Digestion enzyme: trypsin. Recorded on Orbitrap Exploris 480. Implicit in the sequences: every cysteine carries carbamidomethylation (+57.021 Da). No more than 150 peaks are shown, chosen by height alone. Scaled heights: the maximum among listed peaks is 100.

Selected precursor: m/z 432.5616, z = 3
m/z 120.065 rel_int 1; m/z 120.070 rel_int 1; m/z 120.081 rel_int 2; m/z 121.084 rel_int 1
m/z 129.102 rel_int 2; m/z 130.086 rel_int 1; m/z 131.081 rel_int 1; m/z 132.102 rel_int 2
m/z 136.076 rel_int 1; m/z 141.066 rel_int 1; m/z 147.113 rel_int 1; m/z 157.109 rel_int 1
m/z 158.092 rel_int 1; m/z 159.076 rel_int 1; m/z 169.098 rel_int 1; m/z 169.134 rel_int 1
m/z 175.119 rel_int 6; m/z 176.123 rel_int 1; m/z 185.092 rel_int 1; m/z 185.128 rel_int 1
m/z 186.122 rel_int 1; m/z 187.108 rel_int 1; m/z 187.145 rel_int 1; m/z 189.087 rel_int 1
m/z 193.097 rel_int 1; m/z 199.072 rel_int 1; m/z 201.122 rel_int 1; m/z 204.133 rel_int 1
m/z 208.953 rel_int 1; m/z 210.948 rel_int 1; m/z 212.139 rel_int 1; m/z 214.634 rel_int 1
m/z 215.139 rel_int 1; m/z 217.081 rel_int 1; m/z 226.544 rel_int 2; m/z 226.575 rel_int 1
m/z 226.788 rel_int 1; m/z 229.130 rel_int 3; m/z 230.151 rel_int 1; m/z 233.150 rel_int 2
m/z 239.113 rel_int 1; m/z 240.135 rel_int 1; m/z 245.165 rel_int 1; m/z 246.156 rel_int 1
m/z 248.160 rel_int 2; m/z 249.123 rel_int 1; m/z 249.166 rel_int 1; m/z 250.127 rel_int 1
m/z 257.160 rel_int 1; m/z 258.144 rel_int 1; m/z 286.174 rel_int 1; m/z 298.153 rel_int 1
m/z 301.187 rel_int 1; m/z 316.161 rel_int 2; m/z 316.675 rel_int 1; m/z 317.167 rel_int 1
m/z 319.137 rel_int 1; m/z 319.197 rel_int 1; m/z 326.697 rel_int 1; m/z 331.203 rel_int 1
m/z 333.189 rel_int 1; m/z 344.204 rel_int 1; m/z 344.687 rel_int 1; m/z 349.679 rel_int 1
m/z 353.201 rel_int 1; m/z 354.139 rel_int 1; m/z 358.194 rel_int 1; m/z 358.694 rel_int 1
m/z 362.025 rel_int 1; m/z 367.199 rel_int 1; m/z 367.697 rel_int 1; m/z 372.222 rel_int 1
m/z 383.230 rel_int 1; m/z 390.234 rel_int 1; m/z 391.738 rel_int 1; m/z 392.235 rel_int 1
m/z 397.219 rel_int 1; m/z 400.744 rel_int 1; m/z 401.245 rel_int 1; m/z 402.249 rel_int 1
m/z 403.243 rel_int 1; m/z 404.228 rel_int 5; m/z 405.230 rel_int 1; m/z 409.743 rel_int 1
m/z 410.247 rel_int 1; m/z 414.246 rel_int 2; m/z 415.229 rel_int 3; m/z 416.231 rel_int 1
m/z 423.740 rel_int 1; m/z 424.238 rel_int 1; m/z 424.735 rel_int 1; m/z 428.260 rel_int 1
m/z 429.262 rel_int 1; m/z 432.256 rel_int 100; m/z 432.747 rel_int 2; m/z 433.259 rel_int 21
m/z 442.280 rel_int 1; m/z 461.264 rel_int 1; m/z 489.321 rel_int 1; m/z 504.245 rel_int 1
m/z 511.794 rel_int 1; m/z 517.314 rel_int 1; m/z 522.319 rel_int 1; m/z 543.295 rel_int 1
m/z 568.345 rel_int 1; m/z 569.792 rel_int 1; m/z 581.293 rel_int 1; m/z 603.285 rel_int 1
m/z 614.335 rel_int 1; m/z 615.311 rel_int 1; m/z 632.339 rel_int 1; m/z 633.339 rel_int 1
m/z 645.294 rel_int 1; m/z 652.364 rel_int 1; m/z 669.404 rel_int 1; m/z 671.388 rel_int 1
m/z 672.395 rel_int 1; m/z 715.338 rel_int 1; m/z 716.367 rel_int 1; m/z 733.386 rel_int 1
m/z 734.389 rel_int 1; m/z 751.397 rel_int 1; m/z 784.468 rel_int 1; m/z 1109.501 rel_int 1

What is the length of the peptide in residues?
Residues: 12.

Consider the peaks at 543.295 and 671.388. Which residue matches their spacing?
The separation is 128.093, consistent with lysine (K) at residue mass 128.095.

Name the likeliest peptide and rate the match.
GTDTHIKDPVGR (confidence 0.98)

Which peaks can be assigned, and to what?
131.081 → a_2+
141.066 → b_2-H2O+
157.109 → y_1-H2O+
158.092 → y_1-NH3+
159.076 → b_2+
175.119 → y_1+
176.123 → y_1+ M+1
214.634 → y_4++
331.203 → y_3+
428.260 → y_4+
429.262 → y_4+ M+1
461.264 → y_8++
511.794 → y_9++
543.295 → y_5+
671.388 → y_6+
672.395 → y_6+ M+1
784.468 → y_7+

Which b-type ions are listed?
b2.

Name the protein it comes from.
Deacetylase, histone deacetylase/acetoin utilization protein (Ferpe_0993, H9UC59), residues 265 to 276.

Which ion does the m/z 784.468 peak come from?
What appears at m/z 784.468 is y_7+, namely the last 7 residues (IKDPVGR), charge 1+.